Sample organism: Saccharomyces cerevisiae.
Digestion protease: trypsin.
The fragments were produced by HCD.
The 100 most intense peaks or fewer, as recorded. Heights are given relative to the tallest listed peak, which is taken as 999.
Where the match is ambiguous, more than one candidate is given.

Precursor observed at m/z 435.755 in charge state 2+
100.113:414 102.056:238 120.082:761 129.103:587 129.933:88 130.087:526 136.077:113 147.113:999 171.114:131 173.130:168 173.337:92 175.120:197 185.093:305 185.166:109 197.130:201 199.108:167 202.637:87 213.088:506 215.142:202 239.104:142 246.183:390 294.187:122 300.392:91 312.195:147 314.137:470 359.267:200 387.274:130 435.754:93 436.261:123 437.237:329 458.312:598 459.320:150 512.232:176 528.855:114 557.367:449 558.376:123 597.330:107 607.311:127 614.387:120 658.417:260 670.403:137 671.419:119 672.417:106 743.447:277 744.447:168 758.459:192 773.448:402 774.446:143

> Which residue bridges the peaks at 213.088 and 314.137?
Peak-to-peak difference 101.049; matches threonine (T), residue mass 101.048.

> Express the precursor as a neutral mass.
The calculation (m/z − 1.00728) × 2 returns 869.495 Da.

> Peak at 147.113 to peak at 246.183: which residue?
For a gap of 99.070, the match is valine (V), with residue mass 99.068.

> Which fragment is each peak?
y1-H2O (129.103); y1-NH3 (130.087); y1 (147.113); int(TP-CO) (171.114); a2 (185.093); int(TI-H2O) (197.130); int(TP) (199.108); b2 (213.088); int(TI) (215.142); y2 (246.183); int(PTI) (312.195); b3 (314.137); y3 (359.267); prec++ (435.754); b5 (512.232); y5 (557.367); b6-H2O (607.311); y6 (658.417); y7 (773.448); y7 iso1 (774.446)

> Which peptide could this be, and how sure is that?
PDTPTIVK
Confidence in the match: 90%

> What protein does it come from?
Pyruvate dehydrogenase E1 component subunit beta, mitochondrial (PDB1, P32473), residues 350 to 357.

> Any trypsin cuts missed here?
There are none.

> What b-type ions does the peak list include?
b2, b3 and b5.